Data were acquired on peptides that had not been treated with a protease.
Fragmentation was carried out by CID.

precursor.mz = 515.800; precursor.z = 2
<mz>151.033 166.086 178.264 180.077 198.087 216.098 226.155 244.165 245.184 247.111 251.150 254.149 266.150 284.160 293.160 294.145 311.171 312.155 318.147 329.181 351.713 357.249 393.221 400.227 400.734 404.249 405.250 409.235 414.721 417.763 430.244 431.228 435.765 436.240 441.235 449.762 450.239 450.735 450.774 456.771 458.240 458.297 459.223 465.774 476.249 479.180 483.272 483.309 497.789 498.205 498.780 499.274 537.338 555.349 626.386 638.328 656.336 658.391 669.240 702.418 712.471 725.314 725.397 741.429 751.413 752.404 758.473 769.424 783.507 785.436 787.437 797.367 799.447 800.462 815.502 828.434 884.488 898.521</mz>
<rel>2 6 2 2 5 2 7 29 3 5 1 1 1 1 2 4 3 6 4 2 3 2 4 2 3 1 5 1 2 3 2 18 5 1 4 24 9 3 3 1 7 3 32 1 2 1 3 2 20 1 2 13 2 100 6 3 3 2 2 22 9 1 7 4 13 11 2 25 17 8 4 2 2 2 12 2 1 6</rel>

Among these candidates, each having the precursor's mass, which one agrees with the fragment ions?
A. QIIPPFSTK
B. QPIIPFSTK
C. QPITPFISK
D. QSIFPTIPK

Candidate D: QSIFPTIPK. b and y ions matched: 1 for A, 1 for B, 1 for C and 12 for D.

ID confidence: firm
Annotated peaks:
mz,ion
555.349,y_5
459.223,b_4-17
244.165,y_2
769.424,b_7-18
702.418,y_6
815.502,y_7
458.240,b_4-18
226.155,y_2-18
312.155,b_3-17
198.087,b_2-18
787.437,b_7
311.171,b_3-18
656.336,b_6-18
351.713,y_6^2+
458.297,y_4
357.249,y_3
216.098,b_2
329.181,b_3
476.249,b_4
537.338,y_5-18
884.488,b_8